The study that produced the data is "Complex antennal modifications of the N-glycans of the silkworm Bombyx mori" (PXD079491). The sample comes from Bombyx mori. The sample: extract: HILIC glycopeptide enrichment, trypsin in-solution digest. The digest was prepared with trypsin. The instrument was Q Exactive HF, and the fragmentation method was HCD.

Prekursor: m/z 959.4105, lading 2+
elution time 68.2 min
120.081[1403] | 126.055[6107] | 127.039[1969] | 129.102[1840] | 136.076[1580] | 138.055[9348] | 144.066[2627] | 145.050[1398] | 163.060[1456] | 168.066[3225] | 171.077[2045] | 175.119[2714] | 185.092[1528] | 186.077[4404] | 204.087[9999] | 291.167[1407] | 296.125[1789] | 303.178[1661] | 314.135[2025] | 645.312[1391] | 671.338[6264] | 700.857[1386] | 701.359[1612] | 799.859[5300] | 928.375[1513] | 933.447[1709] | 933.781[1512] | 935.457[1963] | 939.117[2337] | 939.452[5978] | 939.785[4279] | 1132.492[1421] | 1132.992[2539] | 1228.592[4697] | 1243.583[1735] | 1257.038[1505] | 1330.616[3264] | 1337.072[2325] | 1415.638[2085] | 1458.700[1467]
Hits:
1. GFDPGQDTYEHPPADGSK (possible, 60%)
2. anything else (possible, 40%)
Precursor neutral mass: 1916.806 Da
Peaks accounted for: 671.338 = y7, 799.859 = y15 2+, 129.102 = y1-H2O, 136.076 = imm Y, 291.167 = y3, 120.081 = imm F